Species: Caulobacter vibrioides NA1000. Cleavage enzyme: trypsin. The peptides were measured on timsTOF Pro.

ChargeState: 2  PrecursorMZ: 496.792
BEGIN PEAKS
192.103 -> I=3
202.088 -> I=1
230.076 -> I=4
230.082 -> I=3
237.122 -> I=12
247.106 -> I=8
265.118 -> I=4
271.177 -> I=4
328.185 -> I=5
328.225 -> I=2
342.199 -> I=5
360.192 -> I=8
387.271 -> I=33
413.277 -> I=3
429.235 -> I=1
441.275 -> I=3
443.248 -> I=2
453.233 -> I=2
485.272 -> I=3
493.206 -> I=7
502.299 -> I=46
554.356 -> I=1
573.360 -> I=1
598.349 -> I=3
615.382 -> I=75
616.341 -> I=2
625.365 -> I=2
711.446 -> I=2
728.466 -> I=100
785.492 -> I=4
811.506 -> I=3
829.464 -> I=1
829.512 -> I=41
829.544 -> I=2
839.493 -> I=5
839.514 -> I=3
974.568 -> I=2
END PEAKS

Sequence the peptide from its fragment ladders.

Charge 2+ and m/z 496.792 put the neutral mass of the precursor at 991.569 Da.

y ions: C-terminus first, starting mass water plus a proton (19.018):
y 387.271: +368.253 = a gap of unknown composition
y 502.299: +115.028 = D
y 615.382: +113.083 = L/I
y 728.466: +113.084 = L/I
y 829.512: +101.046 = T
Last y -> MH+ (whole peptide): 163.06 = Y

Partial sequence: YTLLD<368.253>. L = Leu or Ile.

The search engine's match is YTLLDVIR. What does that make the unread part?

VIR weighs 368.254, for the gap of 368.253.
The whole peptide comes to 991.570 Da, against 991.569 measured.

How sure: 0.99
Peak annotations: 387.271 (y3); 502.299 (y4); 615.382 (y5); 728.466 (y6); 829.512 (y7); 265.118 (b2); 271.177 (y2-NH3); 485.272 (y4-NH3); 711.446 (y6-NH3); 811.506 (y7-H2O); 247.106 (b2-H2O); 360.192 (b3-H2O); 237.122 (a2); 328.185 (int. LDV); 328.225 (int. TLL); 342.199 (int. LLD); 443.248 (int. TLLD)